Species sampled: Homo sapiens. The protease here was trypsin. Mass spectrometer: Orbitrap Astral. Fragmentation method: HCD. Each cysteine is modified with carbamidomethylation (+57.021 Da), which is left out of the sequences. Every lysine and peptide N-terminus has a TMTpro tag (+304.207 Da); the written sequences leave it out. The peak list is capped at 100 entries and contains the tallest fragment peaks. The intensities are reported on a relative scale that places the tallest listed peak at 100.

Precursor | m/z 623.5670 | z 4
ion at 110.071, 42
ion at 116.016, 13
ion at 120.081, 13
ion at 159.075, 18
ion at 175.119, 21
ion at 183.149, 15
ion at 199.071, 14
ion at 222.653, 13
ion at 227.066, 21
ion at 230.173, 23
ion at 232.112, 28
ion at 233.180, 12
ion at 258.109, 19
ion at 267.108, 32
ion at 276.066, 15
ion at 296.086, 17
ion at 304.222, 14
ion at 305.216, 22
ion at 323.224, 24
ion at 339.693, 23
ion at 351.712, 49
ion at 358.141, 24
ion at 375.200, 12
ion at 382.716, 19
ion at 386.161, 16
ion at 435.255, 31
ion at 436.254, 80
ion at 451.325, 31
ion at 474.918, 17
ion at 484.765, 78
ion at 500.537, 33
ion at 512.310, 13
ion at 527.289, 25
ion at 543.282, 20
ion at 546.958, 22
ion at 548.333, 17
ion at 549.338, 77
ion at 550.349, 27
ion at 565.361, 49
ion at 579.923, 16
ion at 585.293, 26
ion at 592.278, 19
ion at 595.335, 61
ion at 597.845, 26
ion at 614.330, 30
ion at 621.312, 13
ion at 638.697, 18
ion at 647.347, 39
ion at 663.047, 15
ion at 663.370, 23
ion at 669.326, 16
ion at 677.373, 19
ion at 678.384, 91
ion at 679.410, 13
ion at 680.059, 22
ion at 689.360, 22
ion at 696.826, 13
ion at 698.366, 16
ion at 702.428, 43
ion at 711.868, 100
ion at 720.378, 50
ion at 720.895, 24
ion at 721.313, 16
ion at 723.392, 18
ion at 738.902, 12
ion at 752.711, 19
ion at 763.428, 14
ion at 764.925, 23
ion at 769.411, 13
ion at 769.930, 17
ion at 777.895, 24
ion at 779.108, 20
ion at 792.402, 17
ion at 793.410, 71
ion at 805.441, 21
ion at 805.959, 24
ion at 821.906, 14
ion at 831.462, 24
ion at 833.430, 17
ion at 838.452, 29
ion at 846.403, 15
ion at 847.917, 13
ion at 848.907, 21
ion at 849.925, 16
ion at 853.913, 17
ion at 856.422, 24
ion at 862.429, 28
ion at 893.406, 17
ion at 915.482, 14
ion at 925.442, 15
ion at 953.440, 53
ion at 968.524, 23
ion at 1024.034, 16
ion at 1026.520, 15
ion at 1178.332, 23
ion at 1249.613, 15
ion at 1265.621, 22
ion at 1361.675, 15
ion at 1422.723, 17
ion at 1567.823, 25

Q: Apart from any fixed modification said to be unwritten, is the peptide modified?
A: None.

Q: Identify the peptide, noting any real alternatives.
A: MLEDCVQETIHEHNK, 0.99

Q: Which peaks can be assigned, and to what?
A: 451.33 y(1), 565.36 y(2), 702.43 y(3), 351.71 y(3)^2+, 831.46 y(4), 968.52 y(5), 484.77 y(5)^2+, 720.38 y(9)^2+, 769.93 y(10)^2+, 849.93 y(11)^2+, 436.25 b(1), 549.34 b(2), 678.38 b(3), 793.41 b(4), 953.44 b(5), 548.33 y(2)-17, 647.35 y(8)-18^2+, 1422.72 y(9)-17, 711.87 y(9)-17^2+, 821.91 b(11)-18^2+, 925.44 a(5), 110.07 imm H, 305.22 intact tag

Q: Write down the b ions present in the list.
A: b1, b2, b3, b4 and b5.